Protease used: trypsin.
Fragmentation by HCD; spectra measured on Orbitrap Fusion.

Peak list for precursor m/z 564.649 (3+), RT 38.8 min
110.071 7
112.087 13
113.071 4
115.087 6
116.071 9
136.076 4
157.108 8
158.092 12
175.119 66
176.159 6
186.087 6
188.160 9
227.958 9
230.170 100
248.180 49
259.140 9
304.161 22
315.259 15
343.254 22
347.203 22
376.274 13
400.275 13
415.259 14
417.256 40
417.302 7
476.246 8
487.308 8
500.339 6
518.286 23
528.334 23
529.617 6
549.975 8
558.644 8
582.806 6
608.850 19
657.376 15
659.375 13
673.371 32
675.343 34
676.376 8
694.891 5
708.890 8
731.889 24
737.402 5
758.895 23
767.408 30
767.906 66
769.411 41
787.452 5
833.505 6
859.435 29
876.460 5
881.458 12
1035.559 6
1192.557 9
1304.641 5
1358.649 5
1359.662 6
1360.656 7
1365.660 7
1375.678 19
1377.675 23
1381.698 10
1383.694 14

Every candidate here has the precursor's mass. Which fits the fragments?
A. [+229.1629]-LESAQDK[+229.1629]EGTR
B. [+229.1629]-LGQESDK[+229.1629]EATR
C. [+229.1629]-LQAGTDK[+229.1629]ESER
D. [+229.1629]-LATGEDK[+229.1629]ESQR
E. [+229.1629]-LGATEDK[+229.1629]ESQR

Result: B, [+229.1629]-LGQESDK[+229.1629]EATR.

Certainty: confident
Peak annotations: 175.119 -> y(1); 347.203 -> y(3); 476.246 -> y(4); 833.505 -> y(5); 417.256 -> y(5)++; 1035.559 -> y(7); 518.286 -> y(7)++; 582.806 -> y(8)++; 675.343 -> y(10)++; 343.254 -> b(1); 400.275 -> b(2); 528.334 -> b(3); 657.376 -> b(4); 859.435 -> b(6); 608.850 -> b(7)++; 673.371 -> b(8)++; 708.890 -> b(9)++; 157.108 -> y(1)-H2O; 158.092 -> y(1)-NH3; 259.140 -> y(2)-NH3; 315.259 -> a(1); 500.339 -> a(3); 558.644 -> prec-H2O+++; 112.087 -> immonium R-NH3; 230.170 -> cleaved tag